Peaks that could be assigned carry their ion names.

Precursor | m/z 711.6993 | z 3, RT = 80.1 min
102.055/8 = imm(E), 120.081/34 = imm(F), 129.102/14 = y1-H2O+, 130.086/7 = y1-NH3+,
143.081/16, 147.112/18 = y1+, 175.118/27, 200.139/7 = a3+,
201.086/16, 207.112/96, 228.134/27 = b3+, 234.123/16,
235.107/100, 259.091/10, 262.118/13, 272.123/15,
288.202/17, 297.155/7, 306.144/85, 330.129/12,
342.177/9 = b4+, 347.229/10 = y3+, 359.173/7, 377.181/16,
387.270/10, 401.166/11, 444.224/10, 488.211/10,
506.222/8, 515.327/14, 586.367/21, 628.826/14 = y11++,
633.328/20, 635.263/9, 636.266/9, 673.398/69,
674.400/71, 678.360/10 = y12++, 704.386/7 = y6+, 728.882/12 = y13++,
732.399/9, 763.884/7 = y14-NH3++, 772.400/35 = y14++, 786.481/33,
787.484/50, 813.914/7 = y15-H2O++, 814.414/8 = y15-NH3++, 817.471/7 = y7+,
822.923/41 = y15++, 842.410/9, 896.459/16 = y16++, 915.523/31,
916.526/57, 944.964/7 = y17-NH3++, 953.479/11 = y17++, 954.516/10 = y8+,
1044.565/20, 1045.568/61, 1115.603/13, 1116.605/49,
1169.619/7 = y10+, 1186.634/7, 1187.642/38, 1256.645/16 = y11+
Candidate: GGINFTSTVSNTHLDLETVK
Confidence: secure, 99%
Mods: none
Calculated monoisotopic mass: 2132.0750 Da
Matched intensity: 24%
Measured neutral mass: 2132.076 Da
Stretches of unproven order: G1-I3, N11-T12, D15-E17, T18-V19
Likely interfering peptide: SFAAEEISAQVLR/2 at m/z 710.88, with y1+ 175.12, b2+ 235.11, y2+ 288.20, b3+ 306.14, b4+ 377.18, y3+ 387.27, b5+ 506.22, y4+ 515.33, y5+ 586.37, b6+ 635.26, y6+ 673.40, y7+ 786.48, y8+ 915.52, y9+ 1044.57, y10+ 1115.60, y11+ 1186.63

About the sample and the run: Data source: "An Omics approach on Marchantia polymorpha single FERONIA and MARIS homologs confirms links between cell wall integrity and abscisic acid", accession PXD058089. The origin of the sample is Marchantia polymorpha. Digestion of the proteins employed trypsin. The instrument in this experiment was Q Exactive Plus; ions were fragmented by HCD.